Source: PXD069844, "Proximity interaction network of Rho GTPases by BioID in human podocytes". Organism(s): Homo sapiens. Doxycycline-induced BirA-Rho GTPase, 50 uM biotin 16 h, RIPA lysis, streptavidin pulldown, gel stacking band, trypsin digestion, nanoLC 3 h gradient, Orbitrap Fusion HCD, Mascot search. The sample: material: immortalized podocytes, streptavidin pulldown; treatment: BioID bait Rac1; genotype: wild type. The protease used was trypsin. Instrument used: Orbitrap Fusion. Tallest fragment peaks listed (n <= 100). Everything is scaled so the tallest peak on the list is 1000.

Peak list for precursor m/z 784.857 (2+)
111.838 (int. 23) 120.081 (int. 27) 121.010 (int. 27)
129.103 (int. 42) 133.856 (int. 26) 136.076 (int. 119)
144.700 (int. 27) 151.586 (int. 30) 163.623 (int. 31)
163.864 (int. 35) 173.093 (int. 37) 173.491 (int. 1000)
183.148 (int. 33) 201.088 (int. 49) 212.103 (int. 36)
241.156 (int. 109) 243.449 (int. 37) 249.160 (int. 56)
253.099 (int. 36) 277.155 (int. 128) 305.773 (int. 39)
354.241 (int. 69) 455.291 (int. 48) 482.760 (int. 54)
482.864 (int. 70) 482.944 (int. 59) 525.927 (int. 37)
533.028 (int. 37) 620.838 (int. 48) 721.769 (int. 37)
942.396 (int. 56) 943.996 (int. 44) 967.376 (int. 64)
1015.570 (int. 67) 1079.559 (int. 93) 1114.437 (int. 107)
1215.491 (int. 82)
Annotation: 241.156 = b2, 354.241 = b3, 455.291 = b4, 942.396 = y8, 1114.437 = y10, 1215.491 = y11
Peptide: (fo)-IVITGDADIDHDQE, probability 40%